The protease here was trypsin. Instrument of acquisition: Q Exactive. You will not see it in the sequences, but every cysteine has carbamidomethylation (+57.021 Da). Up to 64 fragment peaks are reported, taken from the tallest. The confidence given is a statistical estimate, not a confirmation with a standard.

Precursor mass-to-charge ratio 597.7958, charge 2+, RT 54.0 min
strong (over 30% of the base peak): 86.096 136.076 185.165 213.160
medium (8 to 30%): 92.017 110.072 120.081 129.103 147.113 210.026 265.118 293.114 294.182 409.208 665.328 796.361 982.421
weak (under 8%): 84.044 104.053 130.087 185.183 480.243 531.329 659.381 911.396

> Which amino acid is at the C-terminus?
K (lysine).

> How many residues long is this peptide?
The peptide is 11 residues long.

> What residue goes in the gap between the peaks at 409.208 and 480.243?
A difference of 71.035 is observed; it matches alanine (A), residue mass 71.037.

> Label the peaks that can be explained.
mz,ion
147.113,y1 +K
294.182,y2 +F
409.208,y3 +D
480.243,y4 +A
665.328,y6 +GQ
796.361,y7 +M
911.396,y8 +D
982.421,y9 +A
213.160,b2 +VL
129.103,y1-H2O
130.087,y1-NH3
185.165,a2
84.044,Q-NH3 immonium
86.096,L/I immonium
104.053,M immonium
120.081,F immonium

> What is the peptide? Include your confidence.
1) VLADMGQADFK (near certain, 99%)

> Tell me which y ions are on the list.
y1, y2, y3, y4, y6, y7, y8 and y9.

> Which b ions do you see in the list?
b2.

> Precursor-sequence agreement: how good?
The mass error is +1.7 ppm, as the calculated m/z is 597.7948.